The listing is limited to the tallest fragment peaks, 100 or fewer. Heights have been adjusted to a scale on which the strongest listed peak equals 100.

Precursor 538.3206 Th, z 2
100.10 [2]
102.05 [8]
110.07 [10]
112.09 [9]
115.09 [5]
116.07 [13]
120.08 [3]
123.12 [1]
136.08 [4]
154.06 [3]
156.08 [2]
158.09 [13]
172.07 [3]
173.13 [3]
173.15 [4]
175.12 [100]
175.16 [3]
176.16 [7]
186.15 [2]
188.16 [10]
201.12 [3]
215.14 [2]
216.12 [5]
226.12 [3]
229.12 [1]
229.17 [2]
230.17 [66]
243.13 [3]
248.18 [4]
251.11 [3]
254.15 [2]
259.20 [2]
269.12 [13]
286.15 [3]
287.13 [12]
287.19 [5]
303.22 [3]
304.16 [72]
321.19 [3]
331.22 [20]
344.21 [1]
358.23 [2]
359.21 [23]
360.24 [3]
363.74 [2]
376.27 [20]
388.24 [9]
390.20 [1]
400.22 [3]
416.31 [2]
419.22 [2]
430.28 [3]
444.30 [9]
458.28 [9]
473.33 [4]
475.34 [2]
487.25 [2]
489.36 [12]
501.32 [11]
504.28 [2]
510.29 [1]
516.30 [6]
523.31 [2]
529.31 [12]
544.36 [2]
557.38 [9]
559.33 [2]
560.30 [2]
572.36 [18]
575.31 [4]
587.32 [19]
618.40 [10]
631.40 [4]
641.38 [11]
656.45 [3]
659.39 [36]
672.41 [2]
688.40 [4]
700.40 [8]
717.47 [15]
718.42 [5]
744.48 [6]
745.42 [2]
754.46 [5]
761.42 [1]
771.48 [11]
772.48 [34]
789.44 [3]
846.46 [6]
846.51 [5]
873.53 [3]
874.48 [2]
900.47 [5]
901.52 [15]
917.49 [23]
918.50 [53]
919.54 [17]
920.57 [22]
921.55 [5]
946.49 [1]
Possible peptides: {"[+229.1629]-GTLASLER": "99%"}
Mods: a TMT 6/10/11-plex tag on the N-terminus | Theoretical neutral mass: 1074.6236 Da | Matched intensity: 52% | Protein's organism: Nematostella vectensis | Precursor neutral mass: 1074.627 Da | Order taken from the database: none
Fragment annotation: [(175.12, "y1"), (304.16, "y2"), (230.17, "whole tag"), (659.39, "b5"), (772.48, "b6"), (572.36, "b4"), (901.52, "b7"), (158.09, "y1-NH3"), (287.13, "y2-NH3"), (529.31, "parent-H2O^2"), (641.38, "b5-H2O"), (501.32, "b3"), (112.09, "immonium R-NH3"), (388.24, "b2"), (102.05, "immonium E"), (744.48, "a6"), (754.46, "b6-H2O"), (287.19, "b1"), (575.31, "y5"), (688.40, "y6"), (631.40, "a5"), (473.33, "a3"), (286.15, "y2-H2O"), (400.22, "y3-NH3"), (173.13, "int. SL-CO"), (360.24, "a2"), (789.44, "y7"), (201.12, "int. SL"), (243.13, "int. LE"), (215.14, "int. TL"), (544.36, "a4"), (259.20, "a1"), (487.25, "y4-NH3"), (504.28, "y4")]

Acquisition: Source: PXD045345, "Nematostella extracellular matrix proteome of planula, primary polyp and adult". The sample is from Nematostella vectensis. Sample conditions: material: decellularized mesoglea (extracellular matrix). Peptides were generated by digestion with trypsin. The spectra were recorded on Q Exactive.